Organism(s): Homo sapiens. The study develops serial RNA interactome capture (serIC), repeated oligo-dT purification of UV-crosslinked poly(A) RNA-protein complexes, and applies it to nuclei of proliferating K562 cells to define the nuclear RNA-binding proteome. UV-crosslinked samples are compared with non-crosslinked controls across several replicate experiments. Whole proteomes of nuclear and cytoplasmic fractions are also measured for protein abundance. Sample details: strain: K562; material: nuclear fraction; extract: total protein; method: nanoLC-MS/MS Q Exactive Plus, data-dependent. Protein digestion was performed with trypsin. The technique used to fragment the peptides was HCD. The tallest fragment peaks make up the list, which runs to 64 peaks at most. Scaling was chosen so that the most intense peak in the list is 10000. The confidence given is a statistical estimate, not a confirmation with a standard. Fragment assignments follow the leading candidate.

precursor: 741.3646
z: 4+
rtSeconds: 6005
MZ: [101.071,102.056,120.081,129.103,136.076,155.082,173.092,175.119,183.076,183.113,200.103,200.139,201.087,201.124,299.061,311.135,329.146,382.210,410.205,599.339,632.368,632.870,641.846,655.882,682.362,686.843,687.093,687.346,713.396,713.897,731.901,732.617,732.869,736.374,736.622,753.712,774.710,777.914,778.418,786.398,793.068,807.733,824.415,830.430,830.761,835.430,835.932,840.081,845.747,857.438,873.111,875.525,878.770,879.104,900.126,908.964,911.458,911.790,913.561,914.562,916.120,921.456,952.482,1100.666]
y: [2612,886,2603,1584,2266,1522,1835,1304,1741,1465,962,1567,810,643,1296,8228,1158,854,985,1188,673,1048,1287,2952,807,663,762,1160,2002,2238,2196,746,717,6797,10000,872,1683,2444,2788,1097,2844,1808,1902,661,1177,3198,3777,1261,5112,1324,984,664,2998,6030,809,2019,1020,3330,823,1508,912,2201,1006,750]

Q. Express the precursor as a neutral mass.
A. It comes to 2961.429 Da, via (m/z − 1.00728) × 4.

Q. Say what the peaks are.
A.
y1: 175.119
y11^2: 599.339
y12^2: 655.882
y13^2: 713.396
y14^2: 777.914
y15^2: 835.430
y16^2: 908.964
y17^2: 952.482
y20^3: 774.710
y21^3: 807.733
y22^3: 845.747
y23^3: 878.770
y24^3: 921.456
b2: 201.087
b3: 329.146
b2-H2O: 183.076
b3-H2O: 311.135
b4-H2O: 410.205
a1: 102.056
a2: 173.092
imm Q: 101.071
imm F: 120.081
y13^2 isotope: 713.897
y14^2 isotope: 778.418
y15^2 isotope: 835.932
y23^3 isotope: 879.104

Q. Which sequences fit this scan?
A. EAQVNVRM[Oxidation]DSFDEDLARPSGLLAQER
Chance of being right: 99%
Also possible: -

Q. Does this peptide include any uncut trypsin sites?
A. The count is 1, after R7.

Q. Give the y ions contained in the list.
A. y1, y11, y12, y13, y14, y15, y16, y17, y20, y21, y22, y23 and y24.